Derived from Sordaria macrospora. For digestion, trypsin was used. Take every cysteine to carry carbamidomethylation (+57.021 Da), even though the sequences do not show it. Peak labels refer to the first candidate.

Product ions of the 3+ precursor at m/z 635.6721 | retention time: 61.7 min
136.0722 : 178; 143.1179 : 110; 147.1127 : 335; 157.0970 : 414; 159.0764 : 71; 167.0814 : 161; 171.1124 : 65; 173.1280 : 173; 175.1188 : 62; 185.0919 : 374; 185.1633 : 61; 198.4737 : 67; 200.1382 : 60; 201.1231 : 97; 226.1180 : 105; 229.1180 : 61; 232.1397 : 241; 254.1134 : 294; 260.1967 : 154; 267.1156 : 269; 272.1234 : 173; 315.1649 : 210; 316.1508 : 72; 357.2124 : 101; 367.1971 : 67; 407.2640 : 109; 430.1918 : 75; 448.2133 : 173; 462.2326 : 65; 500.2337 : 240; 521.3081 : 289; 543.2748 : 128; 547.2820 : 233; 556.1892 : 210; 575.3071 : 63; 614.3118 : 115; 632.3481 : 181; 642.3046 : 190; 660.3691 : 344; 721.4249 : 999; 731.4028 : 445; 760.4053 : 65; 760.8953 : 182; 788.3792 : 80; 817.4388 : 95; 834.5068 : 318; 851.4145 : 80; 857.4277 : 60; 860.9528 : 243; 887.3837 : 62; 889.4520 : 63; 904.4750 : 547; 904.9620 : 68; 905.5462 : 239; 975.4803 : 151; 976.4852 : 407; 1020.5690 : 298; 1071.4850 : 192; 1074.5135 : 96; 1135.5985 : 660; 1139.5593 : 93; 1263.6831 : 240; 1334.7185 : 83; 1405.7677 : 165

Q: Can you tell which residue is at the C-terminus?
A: Lysine (K)

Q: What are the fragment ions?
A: 147.1127 = y1 +K; 260.1967 = y2 +L; 407.2640 = y3 +F; 521.3081 = y4 +N; 721.4249 = y6 +SI; 834.5068 = y7 +I; 905.5462 = y8 +A; 1020.5690 = y9 +D; 1135.5985 = y10 +D; 1263.6831 = y11 +K; 632.3481 = y11++; 1334.7185 = y12 +A; 1405.7677 = y13 +A; 760.8953 = y14++ +D; 817.4388 = y15++ +I; 860.9528 = y16++ +S; 904.4750 = y17++ +S; 185.0919 = b2 +PS; 272.1234 = b3 +S; 500.2337 = b5 +ID; 642.3046 = b7 +AA; 1071.4850 = b11; 167.0814 = b2-H2O; 254.1134 = b3-H2O; 367.1971 = b4-H2O; 157.0970 = a2; 614.3118 = a7; 173.1280 = SI-CO internal; 200.1382 = AK internal; 201.1231 = SI internal; 229.1180 = ID internal; 315.1649 = AKD internal; 316.1508 = SID internal; 430.1918 = AKDD internal; 462.2326 = SINF internal

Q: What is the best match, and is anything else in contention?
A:
- PSSIDAAKDDAISINFLK (confidence 99%)

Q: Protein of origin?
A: D-lactate dehydratase (SMACR_04729, A0A8S8ZJI7), residues 58 to 75.